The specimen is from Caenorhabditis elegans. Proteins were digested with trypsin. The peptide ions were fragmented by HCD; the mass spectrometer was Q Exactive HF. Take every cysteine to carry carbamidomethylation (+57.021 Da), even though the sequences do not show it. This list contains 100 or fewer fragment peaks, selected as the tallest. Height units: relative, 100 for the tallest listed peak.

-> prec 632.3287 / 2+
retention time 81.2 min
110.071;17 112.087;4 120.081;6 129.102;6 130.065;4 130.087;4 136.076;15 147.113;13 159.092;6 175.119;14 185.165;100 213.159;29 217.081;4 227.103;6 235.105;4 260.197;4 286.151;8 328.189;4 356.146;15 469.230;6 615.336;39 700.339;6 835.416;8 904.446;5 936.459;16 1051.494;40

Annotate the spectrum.
y1 147.113, y2 260.197, y5 615.336, y7 835.416, y8 936.459, y9 1051.494, b2 213.159, b3 328.189, y1-H2O 129.102, y1-NH3 130.087, a2 185.165, int DT 217.081, int PE 227.103, int PEE 356.146, int PEEI 469.230, immonium Y 136.076

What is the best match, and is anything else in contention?
LVDTGYPEEIK
Match probability: 0.99

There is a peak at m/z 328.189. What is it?
What appears at m/z 328.189 is b3, namely the first 3 residues (LVD), charge 1+.

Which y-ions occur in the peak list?
y1, y2, y5, y7, y8 and y9.